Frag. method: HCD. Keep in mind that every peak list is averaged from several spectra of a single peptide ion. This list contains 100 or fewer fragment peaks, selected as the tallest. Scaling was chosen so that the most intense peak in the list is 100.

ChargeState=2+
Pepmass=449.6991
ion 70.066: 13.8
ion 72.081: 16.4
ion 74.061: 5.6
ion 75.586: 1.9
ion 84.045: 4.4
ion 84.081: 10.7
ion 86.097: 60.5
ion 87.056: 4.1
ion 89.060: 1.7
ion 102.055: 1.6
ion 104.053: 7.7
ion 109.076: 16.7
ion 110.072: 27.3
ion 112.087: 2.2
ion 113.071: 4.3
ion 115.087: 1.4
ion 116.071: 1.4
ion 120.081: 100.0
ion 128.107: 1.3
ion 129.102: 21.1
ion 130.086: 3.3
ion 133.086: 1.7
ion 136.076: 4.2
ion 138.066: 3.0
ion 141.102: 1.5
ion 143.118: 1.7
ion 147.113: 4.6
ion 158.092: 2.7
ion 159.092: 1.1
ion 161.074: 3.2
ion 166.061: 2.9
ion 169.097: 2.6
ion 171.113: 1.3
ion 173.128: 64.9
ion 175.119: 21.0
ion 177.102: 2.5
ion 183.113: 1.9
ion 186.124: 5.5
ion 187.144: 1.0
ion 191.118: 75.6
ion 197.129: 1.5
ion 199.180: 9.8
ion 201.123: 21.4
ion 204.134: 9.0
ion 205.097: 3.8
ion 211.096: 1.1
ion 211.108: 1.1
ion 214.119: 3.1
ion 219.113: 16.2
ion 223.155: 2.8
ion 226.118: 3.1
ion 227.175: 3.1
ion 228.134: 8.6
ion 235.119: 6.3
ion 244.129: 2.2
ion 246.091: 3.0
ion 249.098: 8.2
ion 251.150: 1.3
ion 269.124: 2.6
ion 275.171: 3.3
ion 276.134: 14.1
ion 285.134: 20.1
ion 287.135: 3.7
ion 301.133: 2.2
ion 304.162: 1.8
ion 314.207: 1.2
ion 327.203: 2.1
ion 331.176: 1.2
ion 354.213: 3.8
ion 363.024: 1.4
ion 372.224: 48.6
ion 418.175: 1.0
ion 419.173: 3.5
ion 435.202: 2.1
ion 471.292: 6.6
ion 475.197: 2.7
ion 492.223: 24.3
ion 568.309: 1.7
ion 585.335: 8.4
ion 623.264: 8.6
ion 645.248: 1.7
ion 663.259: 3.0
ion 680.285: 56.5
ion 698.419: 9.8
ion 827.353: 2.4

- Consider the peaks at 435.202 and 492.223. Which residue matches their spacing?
  Gap 57.021: glycine (G), residue mass 57.021.

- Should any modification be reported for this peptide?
  None to report.

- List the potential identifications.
  AFGMGMER, 0.99

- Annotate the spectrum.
  immonium F at 120.081, a2 at 191.118, y6 at 680.285, y4 at 492.223, y1 at 175.119, b2 at 219.113, b3 at 276.134, y5 at 623.264, immonium M at 104.053, immonium E-H2O at 84.045, FG internal at 205.097, y2-NH3 at 287.135, GMG internal at 246.091, y6-NH3 at 663.259, y4-NH3 at 475.197, y1-NH3 at 158.092, FG-CO internal at 177.102, y7 at 827.353, immonium R-NH3 at 112.087, y3 at 435.202, y2 at 304.162, immonium E at 102.055, y3-NH3 at 418.175

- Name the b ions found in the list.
  b2 and b3.

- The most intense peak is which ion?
  The ion at m/z 120.081 is immonium F, corresponding to the immonium ion of phenylalanine.